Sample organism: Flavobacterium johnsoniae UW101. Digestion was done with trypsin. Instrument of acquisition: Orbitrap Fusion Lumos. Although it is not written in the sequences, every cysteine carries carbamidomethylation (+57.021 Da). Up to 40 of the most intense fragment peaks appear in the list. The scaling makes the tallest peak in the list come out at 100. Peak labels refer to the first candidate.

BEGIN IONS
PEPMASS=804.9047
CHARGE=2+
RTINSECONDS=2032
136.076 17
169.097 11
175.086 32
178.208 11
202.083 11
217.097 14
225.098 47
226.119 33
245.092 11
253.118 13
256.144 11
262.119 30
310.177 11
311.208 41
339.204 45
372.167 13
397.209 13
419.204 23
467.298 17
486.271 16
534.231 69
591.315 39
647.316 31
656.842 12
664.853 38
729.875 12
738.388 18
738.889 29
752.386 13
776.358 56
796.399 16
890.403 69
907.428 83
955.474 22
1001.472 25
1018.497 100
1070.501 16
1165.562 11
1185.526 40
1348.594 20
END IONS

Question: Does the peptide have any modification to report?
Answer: Modifications to report: none.

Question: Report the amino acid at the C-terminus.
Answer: Residue: serine (S).

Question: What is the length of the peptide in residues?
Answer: The peptide has 14 residues.

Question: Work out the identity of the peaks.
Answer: y2 +FS = 253.118; y6 = 591.315; b3 +RFD = 419.204; b4 +D = 534.231; b5 +I = 647.316; b6 +E = 776.358; b7 +N = 890.403; b8 +K = 1018.497; b13²⁺ = 752.386; b8-NH3 = 1001.472; precursor-NH3²⁺ = 796.399; internal PAG = 226.119; internal PAGL = 339.204; internal PAGLF = 486.271

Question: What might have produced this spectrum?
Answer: RFDDIENKPAGLFS
P(correct): 0.99
Not ruled out: nothing close

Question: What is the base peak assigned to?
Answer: m/z 1018.497: b8, the first 8 residues (RFDDIENK), charge 1+.